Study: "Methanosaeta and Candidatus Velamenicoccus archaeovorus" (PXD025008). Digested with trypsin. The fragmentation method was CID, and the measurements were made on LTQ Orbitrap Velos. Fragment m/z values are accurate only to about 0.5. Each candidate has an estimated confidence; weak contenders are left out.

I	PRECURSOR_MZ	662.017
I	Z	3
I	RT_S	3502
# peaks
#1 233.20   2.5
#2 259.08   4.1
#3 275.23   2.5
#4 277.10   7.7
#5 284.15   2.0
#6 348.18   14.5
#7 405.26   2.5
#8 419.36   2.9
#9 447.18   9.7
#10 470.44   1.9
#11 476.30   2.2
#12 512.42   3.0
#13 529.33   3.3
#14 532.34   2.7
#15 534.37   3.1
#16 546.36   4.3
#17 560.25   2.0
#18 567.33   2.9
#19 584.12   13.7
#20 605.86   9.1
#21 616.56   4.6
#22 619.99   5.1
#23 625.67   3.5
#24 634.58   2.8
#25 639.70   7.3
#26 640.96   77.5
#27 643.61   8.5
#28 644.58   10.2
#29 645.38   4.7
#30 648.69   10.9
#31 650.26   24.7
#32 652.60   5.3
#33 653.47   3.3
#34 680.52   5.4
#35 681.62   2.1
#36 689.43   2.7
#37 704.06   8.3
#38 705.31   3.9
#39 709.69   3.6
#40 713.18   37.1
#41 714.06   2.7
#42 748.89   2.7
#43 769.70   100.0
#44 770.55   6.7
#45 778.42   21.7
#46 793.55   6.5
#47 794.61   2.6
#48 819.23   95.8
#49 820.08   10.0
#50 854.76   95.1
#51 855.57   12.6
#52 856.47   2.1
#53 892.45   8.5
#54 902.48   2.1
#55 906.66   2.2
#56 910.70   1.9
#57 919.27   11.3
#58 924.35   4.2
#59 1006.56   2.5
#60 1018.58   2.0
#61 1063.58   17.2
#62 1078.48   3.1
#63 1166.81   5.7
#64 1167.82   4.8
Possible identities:
#1 M(ox)EAVIEEPYILIYEKK | 99%
Chemical formula: C92H146N18O28S
Cleavages seen: 12 of 15
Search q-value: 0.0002
Measured neutral mass: 1983.029 Da
Residues whose order the peaks leave open: P8-Y9, Y13-E14
Peak assignments: 259.08: b2-H2O; 275.23: y2; 277.10: b2; 348.18: b3; 447.18: b4; 532.34: a5; 560.25: b5; 567.33: y4; 584.12: y9++; 648.69: y10++; 680.52: y5; 681.62: y5 isotope; 689.43: b6; 704.06: y11-H2O++; 713.18: y11++; 769.70: y12++; 793.55: y6; 794.61: y6 isotope; 819.23: y13++; 854.76: y14++; 906.66: y7; 919.27: y15++; 1078.48: b9; 1166.81: y9; 1167.82: y9 isotope